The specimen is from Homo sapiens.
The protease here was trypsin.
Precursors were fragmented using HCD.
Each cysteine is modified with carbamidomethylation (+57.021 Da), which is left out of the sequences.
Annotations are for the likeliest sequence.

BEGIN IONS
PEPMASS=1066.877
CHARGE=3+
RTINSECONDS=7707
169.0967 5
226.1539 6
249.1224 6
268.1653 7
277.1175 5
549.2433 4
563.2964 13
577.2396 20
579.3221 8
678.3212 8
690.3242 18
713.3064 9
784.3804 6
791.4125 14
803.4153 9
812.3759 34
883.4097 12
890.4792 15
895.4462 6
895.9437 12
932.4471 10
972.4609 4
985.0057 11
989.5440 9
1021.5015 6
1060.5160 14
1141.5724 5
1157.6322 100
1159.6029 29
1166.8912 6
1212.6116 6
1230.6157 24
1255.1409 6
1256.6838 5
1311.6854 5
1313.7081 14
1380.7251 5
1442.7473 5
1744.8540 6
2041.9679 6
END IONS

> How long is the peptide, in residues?
Residue count: 29.

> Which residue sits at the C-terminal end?
Arginine, written R.

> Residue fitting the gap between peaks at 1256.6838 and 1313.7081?
Measured gap 57.0243 versus residue mass 57.0215: a match to glycine (G).

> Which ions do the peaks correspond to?
169.10 (internal-AP) | 226.15 (internal-PK) | 249.12 (a2) | 268.17 (internal-VAP) | 277.12 (b2) | 549.24 (a4) | 563.30 (y5) | 577.24 (b4) | 579.32 (y11 2+) | 678.32 (y6) | 690.32 (b5) | 791.41 (y7) | 803.42 (b6) | 890.48 (y8) | 932.45 (b7) | 985.01 (y19 2+) | 989.54 (y9) | 1021.50 (b18 2+) | 1060.52 (b8) | 1141.57 (b9-H2O) | 1157.63 (y11) | 1212.61 (b10-H2O) | 1230.62 (b10) | 1255.14 (y24 2+) | 1256.68 (y12) | 1311.69 (y25 2+) | 1313.71 (y13) | 1442.75 (y14) | 2041.97 (b18)

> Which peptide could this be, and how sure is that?
(+42.01)-AYYHLLEQVAPKGDEEGVPAVVIDMSGLR - almost certain

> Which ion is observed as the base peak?
The peak at m/z 1157.6322 is y11: the last 11 residues (PAVVIDMSGLR), charge 1+.